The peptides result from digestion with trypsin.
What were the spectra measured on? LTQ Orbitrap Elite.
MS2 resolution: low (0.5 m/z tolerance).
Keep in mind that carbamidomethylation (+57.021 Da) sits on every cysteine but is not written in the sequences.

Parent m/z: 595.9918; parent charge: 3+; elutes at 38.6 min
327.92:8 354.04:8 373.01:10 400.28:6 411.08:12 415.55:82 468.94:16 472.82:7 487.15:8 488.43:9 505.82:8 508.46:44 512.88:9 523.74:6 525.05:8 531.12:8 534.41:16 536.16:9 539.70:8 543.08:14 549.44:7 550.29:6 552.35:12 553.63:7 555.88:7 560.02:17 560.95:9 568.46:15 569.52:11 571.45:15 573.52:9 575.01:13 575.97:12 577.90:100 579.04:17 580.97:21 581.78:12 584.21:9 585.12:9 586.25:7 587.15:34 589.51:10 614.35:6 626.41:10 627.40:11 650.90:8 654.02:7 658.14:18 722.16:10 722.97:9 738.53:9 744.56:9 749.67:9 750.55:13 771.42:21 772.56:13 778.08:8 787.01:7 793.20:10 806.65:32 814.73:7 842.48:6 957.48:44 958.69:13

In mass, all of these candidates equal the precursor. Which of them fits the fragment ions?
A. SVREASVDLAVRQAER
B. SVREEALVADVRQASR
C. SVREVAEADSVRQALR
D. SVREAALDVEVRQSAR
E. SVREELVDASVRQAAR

C - SVREVAEADSVRQALR. Per candidate, the matched b and y ions number 7 for A, 5 for B, 12 for C, 10 for D and 5 for E.

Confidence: confident, 99%
Matched peaks: 415.55: y7++, 508.46: y9++, 957.48: b9, 806.65: b15++, 771.42: b7, 658.14: y12++, 571.45: b5, 772.56: b7 M+1, 626.41: y5-NH3, 487.15: y4, 472.82: y8++, 842.48: b8, 614.35: a6